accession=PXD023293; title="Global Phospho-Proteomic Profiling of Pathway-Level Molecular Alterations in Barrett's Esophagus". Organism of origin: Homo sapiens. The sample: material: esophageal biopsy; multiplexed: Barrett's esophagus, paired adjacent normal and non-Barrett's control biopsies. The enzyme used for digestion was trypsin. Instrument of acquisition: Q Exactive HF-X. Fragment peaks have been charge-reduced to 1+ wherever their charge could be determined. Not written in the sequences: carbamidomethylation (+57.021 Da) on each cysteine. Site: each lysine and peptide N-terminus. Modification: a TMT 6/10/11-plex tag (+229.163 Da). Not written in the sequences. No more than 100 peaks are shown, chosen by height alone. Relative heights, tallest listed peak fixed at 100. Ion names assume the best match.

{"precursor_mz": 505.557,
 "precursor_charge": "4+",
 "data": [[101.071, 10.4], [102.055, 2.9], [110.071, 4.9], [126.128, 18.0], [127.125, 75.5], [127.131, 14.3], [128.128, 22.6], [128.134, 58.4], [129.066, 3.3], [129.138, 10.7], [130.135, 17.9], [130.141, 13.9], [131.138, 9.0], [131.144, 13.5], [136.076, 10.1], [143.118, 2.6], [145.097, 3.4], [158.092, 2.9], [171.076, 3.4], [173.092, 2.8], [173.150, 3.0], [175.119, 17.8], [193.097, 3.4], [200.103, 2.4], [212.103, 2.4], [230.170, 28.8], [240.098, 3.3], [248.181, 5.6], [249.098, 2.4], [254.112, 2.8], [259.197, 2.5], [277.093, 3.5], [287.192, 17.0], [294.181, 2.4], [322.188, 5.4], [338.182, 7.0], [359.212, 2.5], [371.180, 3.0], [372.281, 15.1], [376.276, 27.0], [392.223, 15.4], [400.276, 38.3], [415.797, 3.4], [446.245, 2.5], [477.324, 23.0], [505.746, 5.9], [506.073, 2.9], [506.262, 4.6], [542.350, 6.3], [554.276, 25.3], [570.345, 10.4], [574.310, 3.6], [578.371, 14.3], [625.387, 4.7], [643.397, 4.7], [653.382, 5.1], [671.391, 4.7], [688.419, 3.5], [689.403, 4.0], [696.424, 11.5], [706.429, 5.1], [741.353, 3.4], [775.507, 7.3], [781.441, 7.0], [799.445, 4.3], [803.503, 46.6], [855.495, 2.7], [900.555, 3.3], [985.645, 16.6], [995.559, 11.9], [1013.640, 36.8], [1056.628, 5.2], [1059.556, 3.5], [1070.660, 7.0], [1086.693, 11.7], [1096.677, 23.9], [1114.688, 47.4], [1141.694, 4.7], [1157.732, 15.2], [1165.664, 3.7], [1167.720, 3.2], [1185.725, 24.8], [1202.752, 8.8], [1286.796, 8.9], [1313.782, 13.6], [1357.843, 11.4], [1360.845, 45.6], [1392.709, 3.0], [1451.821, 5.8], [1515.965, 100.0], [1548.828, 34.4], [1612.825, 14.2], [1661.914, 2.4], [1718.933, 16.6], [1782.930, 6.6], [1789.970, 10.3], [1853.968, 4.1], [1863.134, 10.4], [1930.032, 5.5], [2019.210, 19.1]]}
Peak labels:
m/z 101.071: Imm-Q
m/z 102.055: Imm-E
m/z 126.128: reporter ion
m/z 127.125: reporter ion
m/z 127.131: reporter ion
m/z 128.128: reporter ion
m/z 128.134: reporter ion
m/z 129.138: reporter ion
m/z 130.135: reporter ion
m/z 130.141: reporter ion
m/z 131.138: reporter ion
m/z 131.144: reporter ion
m/z 230.170: cleaved tag
m/z 359.212: b(1)
m/z 376.276: y(1)
m/z 446.245: b(2)
m/z 477.324: y(2)
m/z 542.350: int. SKP
m/z 578.371: y(3)
m/z 688.419: y(4)-H2O
m/z 689.403: y(4)-NH3
m/z 706.429: y(4)
m/z 775.507: a(3)
m/z 803.503: b(3)
m/z 900.555: b(4)
m/z 985.645: a(5)
m/z 1013.640: b(5)
m/z 1086.693: a(6)
m/z 1096.677: b(6)-H2O
m/z 1114.688: b(6)
m/z 1157.732: a(7)
m/z 1167.720: b(7)-H2O
m/z 1185.725: b(7)
m/z 1313.782: b(8)
m/z 2019.210: precursor
Peptide call: ESKPLTAQQTTK
ID confidence: 99%
Modifications: only the fixed ones; Monoisotopic mass: 2018.1980 Da; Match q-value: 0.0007; Protein match: Fibronectin (FN1, P02751); Organism: Homo sapiens